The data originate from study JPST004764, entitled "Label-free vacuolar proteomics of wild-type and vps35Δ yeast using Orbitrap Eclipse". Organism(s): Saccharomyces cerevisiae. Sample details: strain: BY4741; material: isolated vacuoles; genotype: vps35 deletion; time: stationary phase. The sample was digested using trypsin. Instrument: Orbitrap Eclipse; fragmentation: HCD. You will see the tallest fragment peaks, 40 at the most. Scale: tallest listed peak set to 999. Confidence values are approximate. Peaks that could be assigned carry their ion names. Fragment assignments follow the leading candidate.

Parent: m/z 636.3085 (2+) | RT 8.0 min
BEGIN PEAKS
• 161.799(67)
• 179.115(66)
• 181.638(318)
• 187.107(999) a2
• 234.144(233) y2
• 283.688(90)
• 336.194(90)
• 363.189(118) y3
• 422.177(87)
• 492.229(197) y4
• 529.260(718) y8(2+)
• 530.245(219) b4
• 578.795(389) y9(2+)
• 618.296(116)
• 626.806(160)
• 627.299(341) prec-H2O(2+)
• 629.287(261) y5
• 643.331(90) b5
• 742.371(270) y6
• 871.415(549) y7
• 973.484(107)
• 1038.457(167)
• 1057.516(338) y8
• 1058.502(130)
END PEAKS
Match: DVK[Carboxymethyl]EIHEESK (likely)